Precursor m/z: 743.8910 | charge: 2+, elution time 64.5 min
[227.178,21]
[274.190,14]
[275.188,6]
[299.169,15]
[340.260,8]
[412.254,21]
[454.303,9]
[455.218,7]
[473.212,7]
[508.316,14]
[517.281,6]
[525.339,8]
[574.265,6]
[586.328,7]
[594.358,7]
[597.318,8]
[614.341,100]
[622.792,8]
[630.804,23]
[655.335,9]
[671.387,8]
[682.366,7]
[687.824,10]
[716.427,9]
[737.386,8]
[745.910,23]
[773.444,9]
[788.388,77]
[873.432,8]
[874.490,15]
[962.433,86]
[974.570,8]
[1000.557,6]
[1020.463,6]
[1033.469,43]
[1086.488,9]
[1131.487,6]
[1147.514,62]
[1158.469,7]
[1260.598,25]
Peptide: ILLNAC(+71.04)C(+71.04)PGWVR
Confidence in the match: 0.99
Runners-up: none in contention
Elemental formula: C66H107N19O16S2
Species: Homo sapiens
Stretches of unproven order: P8-W10, V11-R12
Annotated peaks: 614.341: y_5, 962.433: y_7, 788.388: y_6, 1147.514: y_9, 1033.469: y_8, 1260.598: y_10, 630.804: y_10^2+, 227.178: b_2, 412.254: int LLNA, 299.169: int LNA, 274.190: y_2, 508.316: b_5-NH3, 454.303: b_4, 597.318: y_5-NH3, 340.260: b_3, 525.339: b_5, 873.432: b_7, 682.366: b_6-NH3, 473.212: y_7-NH3^2+, 574.265: y_9^2+

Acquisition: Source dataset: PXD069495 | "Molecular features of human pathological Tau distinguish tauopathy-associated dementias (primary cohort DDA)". The sample was taken from Homo sapiens. Recorded for this sample: material: cerebral cortex; clinical group: chronic traumatic encephalopathy; extract: sarkosyl-insoluble fraction. The protein sample was treated with trypsin for digestion. Instrument = timsTOF Pro.